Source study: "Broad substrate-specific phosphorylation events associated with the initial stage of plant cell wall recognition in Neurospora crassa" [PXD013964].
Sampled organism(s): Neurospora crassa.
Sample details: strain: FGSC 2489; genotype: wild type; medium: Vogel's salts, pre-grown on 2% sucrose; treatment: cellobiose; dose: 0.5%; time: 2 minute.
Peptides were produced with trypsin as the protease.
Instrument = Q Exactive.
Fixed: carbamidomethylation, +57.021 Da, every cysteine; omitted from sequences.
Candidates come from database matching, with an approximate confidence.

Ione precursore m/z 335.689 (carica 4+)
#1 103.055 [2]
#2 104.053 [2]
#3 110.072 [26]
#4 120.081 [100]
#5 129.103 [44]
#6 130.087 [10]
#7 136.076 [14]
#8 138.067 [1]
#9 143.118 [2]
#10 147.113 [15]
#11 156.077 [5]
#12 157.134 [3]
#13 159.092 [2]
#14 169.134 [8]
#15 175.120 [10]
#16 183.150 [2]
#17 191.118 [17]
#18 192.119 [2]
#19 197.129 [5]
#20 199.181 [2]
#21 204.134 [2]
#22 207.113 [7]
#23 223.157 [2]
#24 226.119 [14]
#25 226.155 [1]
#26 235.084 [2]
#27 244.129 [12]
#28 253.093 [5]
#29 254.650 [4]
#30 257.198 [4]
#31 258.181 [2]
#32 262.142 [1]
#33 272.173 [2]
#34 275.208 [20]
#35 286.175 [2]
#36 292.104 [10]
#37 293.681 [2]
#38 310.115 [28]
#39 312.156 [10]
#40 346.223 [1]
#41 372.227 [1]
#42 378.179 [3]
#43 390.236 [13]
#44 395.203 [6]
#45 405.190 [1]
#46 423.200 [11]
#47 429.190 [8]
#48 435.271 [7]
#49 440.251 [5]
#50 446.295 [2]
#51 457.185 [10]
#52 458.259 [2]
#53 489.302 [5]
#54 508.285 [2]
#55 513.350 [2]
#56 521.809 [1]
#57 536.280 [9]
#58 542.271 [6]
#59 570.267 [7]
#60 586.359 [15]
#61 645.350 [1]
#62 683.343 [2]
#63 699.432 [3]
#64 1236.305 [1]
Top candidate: AFGDHILPVDKK
Assignment confidence: very strong
Formula: C62H98N16O17
Calculated mass: 1338.7296 Da
Protein: Small ribosomal subunit protein mS45 (mrps35, Q7SHB2)
Position in protein: 232-243
Species: Neurospora crassa
Measured neutral mass: 1338.727 Da
Stretches of unproven order: A1-I6
Marked peaks: 110.07 H immonium, 120.08 F immonium, 129.10 y1-18, 130.09 y1-17, 147.11 y1, 169.13 internal PV-28, 191.12 a2, 192.12 a2 13C, 197.13 internal PV, 244.13 internal DK, 253.09 internal DH, 257.20 y2-18, 258.18 y2-17, 275.21 y2, 293.68 y5^2, 310.12 internal GDH, 312.16 b6-18^2, 372.23 y3-18, 390.24 y3, 423.20 internal GDHI, 440.25 internal PVDK, 457.19 internal FGDH, 489.30 y4, 586.36 y5, 699.43 y6